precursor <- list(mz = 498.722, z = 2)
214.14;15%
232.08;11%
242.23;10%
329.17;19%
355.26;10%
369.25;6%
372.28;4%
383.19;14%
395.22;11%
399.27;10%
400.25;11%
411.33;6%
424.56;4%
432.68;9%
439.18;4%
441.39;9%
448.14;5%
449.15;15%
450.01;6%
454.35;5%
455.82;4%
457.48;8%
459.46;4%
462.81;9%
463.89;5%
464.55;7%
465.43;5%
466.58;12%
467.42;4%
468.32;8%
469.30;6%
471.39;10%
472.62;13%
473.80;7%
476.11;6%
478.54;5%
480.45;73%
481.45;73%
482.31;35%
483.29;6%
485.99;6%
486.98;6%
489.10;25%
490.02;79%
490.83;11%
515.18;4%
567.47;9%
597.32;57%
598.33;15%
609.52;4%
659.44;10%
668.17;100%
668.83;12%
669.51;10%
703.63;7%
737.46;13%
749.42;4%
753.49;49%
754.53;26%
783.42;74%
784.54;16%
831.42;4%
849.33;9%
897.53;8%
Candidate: VNDADSYGR [confident]
Mods: none
Elemental formula: C40H61N13O17
Theoretical neutral mass: 995.4308 Da
Explained intensity: 43%
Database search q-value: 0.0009
Stretches of unproven order: G8-R9
Peak labels: b2 214.14; y2 232.08; b3 329.17; a4 372.28; b4-NH3 383.19; y3 395.22; b4 400.25; y8++ 449.15; precursor-H2O++ 490.02; b5 515.18; y5 597.32; y5 isotope 598.33; y6 668.17; y7 783.42; y7 isotope 784.54; y8 897.53

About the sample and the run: The protease here was trypsin. Run on LTQ Orbitrap Velos, fragmented with CID. Fragment m/z values are accurate only to about 0.5.